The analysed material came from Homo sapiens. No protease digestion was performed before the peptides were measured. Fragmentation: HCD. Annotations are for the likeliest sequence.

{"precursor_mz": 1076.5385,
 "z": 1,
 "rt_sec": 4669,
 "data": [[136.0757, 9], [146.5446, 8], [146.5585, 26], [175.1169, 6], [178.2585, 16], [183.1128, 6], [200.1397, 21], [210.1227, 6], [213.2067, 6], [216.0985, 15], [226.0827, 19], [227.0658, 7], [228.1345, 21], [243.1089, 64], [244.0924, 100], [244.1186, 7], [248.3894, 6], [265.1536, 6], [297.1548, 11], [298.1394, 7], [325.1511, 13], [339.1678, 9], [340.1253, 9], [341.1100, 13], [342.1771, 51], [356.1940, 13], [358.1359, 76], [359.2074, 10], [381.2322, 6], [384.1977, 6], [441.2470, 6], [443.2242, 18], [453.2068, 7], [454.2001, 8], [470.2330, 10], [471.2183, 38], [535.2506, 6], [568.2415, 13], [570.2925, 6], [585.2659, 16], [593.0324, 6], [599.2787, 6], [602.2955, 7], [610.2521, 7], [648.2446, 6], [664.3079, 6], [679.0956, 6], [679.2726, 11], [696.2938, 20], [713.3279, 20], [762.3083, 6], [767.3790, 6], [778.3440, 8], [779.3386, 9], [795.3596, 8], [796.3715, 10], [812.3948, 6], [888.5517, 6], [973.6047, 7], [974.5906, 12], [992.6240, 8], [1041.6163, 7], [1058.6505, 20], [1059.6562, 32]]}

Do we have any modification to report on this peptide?
Nope.

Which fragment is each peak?
b2 244.0924, b3 358.1359, int NIN 342.1771, b4 471.2183, b6-NH3 696.2938, b6 713.3279, a4 443.2242, b5 585.2659, a2 216.0985, b5-NH3 568.2415, int INQ 356.1940, int NINQ 470.2330, b7-NH3 795.3596, b4-NH3 454.2001, b4-H2O 453.2068, b7 812.3948, y2 265.1536, int NQVV 441.2470

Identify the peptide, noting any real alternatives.
NENINQVVF (99%)

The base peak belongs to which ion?
The ion b2 accounts for m/z 244.0924: the first 2 residues (NE), charge 1+.

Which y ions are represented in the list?
y2.